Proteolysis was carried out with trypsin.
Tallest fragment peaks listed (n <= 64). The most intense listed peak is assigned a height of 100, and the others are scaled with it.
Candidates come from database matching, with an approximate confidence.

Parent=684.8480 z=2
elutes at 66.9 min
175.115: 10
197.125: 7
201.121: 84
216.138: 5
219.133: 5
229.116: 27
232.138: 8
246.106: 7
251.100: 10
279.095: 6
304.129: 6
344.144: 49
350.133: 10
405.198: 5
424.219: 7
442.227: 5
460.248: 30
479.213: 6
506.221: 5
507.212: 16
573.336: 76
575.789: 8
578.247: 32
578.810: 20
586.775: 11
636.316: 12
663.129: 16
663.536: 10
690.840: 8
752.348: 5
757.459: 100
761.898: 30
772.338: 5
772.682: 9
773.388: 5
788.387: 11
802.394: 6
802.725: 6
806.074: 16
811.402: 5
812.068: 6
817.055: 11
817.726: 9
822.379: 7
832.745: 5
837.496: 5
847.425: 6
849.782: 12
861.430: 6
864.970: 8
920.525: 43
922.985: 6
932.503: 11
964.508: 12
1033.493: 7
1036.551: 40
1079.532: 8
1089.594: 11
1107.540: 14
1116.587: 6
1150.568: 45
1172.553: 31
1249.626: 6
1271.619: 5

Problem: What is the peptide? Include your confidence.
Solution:
  SGTLTYEIVDAVT (prob. 99%)

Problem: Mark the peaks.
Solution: 201.121 y2-H2O | 219.133 y2 | 246.106 b3 | 405.198 y4 | 442.227 b5-H2O | 460.248 b5 | 752.348 b7 | 847.425 b8-H2O | 964.508 b9 | 1079.532 b10 | 1150.568 b11 | 1249.626 b12